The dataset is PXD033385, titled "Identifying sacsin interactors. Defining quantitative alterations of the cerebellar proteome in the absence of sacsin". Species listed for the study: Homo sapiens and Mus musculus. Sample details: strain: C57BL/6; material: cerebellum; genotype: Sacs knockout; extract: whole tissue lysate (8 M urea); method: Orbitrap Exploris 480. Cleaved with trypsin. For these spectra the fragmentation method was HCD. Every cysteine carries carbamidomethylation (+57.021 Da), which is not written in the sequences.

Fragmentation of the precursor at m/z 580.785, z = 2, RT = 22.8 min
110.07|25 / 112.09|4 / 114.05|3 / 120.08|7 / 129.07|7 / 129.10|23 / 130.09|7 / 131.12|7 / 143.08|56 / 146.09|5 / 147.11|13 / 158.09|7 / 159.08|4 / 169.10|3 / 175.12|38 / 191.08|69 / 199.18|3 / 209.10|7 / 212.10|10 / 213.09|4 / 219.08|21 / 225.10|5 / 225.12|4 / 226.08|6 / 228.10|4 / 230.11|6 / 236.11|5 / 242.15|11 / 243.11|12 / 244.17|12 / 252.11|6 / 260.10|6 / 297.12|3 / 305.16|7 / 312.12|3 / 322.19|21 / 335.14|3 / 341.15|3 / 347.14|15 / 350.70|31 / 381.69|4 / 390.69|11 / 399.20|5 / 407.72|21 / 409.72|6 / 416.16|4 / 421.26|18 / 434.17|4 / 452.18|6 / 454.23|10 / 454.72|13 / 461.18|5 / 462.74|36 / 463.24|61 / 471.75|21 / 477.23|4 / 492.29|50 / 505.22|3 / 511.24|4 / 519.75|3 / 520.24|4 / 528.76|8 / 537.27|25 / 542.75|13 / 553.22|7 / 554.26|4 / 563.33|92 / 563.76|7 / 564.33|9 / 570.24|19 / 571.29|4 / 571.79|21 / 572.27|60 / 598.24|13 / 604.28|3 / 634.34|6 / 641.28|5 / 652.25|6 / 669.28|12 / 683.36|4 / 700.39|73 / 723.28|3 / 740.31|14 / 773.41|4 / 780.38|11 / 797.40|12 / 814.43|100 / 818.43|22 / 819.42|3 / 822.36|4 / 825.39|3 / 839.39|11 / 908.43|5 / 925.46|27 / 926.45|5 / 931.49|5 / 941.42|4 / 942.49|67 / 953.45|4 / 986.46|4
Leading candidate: SMQNHAAVFR
Posterior probability: 99%
Monoisotopic mass: 1159.5557 Da
Intensity explained: 73%
Bonds covered: 9 of 9
Precursor neutral mass: 1159.555 Da
Stretches of unproven order: none
Fragment assignments: 110.07 is Imm-H | 112.09 is Imm-R-17 | 120.08 is Imm-F | 143.08 is AA internal | 158.09 is y1-17 | 175.12 is y1 | 191.08 is a2 | 209.10 is HA internal | 219.08 is b2 | 242.15 is AAV internal | 243.11 is QN internal | 252.11 is NH internal | 260.10 is MQ internal | 305.16 is y2-17 | 322.19 is y2 | 335.14 is b6^2 | 347.14 is b3 | 350.70 is y6^2 | 399.20 is y7-17^2 | 407.72 is y7^2 | 421.26 is y3 | 461.18 is b4 | 463.24 is y8-17^2 | 471.75 is y8^2 | 492.29 is y4 | 528.76 is y9-17^2 | 537.27 is y9^2 | 563.33 is y5 | 570.24 is a5 | 572.27 is p-17^2 | 598.24 is b5 | 641.28 is a6 | 652.25 is b6-17 | 669.28 is b6 | 683.36 is y6-17 | 700.39 is y6 | 723.28 is b7-17 | 740.31 is b7 | 797.40 is y7-17 | 814.43 is y7 | 822.36 is b8-17 | 839.39 is b8 | 925.46 is y8-17 | 942.49 is y8